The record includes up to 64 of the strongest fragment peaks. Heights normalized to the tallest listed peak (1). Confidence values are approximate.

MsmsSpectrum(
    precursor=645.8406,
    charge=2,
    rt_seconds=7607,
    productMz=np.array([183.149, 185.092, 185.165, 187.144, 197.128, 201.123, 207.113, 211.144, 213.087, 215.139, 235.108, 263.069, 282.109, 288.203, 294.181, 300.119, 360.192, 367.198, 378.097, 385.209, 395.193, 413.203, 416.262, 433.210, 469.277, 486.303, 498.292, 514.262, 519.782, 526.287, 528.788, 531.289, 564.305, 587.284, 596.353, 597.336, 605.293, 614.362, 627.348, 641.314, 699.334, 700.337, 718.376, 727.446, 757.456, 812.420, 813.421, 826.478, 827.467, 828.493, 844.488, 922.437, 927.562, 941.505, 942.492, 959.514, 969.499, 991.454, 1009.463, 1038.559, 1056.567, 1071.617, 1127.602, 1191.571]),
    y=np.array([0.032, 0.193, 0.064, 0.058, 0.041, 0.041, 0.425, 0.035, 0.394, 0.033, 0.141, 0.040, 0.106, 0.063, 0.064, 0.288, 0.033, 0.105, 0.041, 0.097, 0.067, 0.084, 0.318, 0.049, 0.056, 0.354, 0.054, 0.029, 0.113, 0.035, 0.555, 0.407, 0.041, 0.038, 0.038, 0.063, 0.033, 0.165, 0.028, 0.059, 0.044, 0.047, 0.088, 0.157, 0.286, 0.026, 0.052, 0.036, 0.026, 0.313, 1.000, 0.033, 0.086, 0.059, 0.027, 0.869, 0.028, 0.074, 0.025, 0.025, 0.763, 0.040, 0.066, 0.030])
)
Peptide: YAPDSLLDQLR
Confidence in the match: high
Close rivals: none close
Monoisotopic mass: 1289.6616 Da | Backbone bonds with an ion: 8 of 10 | Source protein: Alpha-amylase family protein (CT0304, Q8KFM2) | Residues: 211-221 | Measured neutral mass: 1289.667 Da | Residues whose order the peaks leave open: L10-R11
Peak labels:
288.203 → y2
416.262 → y3
531.289 → y4
757.456 → y6
844.488 → y7
959.514 → y8
1056.567 → y9
528.788 → y9 2+
1127.602 → y10
564.305 → y10 2+
235.108 → b2
514.262 → y4-NH3
627.348 → y5-NH3
826.478 → y7-H2O
827.467 → y7-NH3
941.505 → y8-H2O
942.492 → y8-NH3
1038.559 → y9-H2O
519.782 → y9-H2O 2+
207.113 → a2
185.092 → int PD-CO
201.123 → int SL
213.087 → int PD
282.109 → int PDS-H2O
300.119 → int PDS
413.203 → int PDSL
526.287 → int PDSLL
641.314 → int PDSLLD

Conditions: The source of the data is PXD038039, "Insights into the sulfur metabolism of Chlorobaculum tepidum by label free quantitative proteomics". The sample analysed here came from Chlorobaculum tepidum TLS. Experimental condition: material: whole cell lysate; time: 20 hours post incubation. The peptides come from proteins digested with trypsin. Which fragmentation method? HCD.